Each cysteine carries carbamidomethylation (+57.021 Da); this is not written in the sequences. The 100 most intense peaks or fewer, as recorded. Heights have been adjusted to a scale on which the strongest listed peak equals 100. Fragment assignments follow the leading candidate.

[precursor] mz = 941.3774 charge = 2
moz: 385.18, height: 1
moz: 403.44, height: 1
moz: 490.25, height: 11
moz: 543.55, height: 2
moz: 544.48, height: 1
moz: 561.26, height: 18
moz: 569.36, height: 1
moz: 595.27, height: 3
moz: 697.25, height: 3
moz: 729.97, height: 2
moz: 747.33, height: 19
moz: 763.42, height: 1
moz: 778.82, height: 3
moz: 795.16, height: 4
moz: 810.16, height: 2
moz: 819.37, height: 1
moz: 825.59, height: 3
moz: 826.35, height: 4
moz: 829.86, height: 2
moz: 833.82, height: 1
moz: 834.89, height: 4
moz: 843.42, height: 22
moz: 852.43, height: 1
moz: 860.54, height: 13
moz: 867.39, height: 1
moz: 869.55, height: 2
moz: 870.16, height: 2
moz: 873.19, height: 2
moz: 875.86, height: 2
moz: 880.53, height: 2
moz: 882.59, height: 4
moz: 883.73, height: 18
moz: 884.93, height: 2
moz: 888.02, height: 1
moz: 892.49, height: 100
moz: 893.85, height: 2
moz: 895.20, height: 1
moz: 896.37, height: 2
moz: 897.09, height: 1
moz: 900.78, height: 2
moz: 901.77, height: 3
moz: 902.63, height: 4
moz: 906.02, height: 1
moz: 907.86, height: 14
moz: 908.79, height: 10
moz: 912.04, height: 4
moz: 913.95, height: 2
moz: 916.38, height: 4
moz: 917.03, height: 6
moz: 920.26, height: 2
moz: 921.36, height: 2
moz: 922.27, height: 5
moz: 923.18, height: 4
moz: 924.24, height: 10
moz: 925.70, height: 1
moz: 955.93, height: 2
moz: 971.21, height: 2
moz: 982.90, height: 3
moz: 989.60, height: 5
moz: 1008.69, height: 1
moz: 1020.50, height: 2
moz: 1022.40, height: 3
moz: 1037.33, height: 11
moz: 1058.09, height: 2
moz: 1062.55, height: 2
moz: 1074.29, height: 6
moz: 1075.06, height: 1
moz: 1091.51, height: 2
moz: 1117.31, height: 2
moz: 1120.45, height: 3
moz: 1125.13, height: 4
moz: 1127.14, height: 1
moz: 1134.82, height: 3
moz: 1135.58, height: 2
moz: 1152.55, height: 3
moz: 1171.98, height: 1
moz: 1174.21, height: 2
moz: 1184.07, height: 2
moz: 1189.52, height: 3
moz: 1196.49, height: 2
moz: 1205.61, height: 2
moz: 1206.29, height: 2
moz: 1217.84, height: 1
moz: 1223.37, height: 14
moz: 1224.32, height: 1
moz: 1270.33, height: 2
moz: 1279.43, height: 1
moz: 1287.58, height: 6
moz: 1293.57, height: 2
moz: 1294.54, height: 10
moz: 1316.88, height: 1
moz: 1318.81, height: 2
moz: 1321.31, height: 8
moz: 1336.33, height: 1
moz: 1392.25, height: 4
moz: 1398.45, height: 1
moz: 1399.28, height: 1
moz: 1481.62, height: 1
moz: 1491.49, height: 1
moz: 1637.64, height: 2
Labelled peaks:
490.25	y4
561.26	y5 +A
747.33	y6 +W
860.54	y7 +L
989.60	y8 +E
1120.45	y9 +M
1287.58	y10 +S[Phospho]
1022.40	b8
1321.31	b10 +LW
843.42	y7-NH3
1189.52	y10-H3PO4
778.82	y13-H3PO4^2+
795.16	b7-H3PO4
924.24	b8-H3PO4
1037.33	b9-H3PO4
1223.37	b10-H3PO4
1294.54	b11-H3PO4
892.49	precursor-H3PO4^2+
1224.32	b10-H3PO4 isotope
Ranked matches:
1) INS[Phospho]AES[Phospho]MELWASQQK | 99%
Modified residues: phosphorylation on S3 and phosphorylation on S6 | Formula: C73H118N20O32P2S | Monoisotopic mass: 1880.7417 Da | Precursor error: -0.8 ppm | Bond coverage: 7 of 14 | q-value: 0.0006 | Organism: Arabidopsis thaliana | Residues whose order the peaks leave open: I1-E5, S12-K15

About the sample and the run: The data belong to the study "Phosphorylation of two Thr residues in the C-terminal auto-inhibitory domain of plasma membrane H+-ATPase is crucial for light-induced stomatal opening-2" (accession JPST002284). Taxon: Arabidopsis thaliana. The sample: material: guard cell protoplasts; extract: phosphopeptide enrichment (HAMMOC titania). Cleavage enzyme: trypsin. MS/MS acquired on LTQ Orbitrap. Fragment tolerance: 0.5 m/z.